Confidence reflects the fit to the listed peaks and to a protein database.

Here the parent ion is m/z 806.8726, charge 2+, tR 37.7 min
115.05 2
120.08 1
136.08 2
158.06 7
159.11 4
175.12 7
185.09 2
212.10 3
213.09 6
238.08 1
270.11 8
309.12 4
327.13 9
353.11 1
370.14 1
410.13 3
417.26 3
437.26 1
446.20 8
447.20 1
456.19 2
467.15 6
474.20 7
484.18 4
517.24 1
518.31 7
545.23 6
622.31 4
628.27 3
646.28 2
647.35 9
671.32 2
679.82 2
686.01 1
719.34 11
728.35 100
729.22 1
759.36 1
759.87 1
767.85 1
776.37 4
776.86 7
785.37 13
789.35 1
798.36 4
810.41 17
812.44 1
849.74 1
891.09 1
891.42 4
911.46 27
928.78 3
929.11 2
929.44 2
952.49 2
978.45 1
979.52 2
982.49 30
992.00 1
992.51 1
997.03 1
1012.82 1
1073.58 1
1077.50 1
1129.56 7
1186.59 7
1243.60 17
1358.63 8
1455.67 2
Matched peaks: y_4+ 417.26, y_5+ 518.31, y_6+ 647.35, y_7+ 810.41, y_8+ 911.46, y_9+ 982.49, y_10+ 1129.56, y_11+ 1186.59, y_12+ 1243.60, y_12++ 622.31, y_13+ 1358.63, y_13++ 679.82, y_14+ 1455.67, y_14++ 728.35, b_1+ 158.06, b_3+ 370.14, b_5+ 484.18, y_2-H2O+ 115.05, y_14-H2O++ 719.34, b_2-NH3+ 238.08, b_3-NH3+ 353.11, b_4-NH3+ 410.13, b_5-NH3+ 467.15, precursor-NH3++ 798.36, internal PD-CO 185.09, internal PD 213.09, internal PDG 270.11, internal PDGG 327.13, internal PDGGF 474.20, internal PDGGFA 545.23, immonium F 120.08, immonium Y 136.08
What it could be:
  [Carbamyl]-NPDGGFATYETKRGG (99%)
PTMs: carbamylation on the N-terminus | Molecular formula: C68H101N21O25 | Error: +1.8 ppm | Protein match: Lanosterol synthase (LSS, P48449) | Measured neutral mass: 1611.731 Da | Residues whose order the peaks leave open: K12-G15

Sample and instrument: The biological source of the sample is Homo sapiens. The sample: strain: Jurkat; extract: K-GG peptide immunoprecipitation; method: SILAC triple labelling (light/medium/heavy), basic reversed-phase fractionation; fraction: basic reversed-phase fraction 3. Acquired with HCD fragmentation.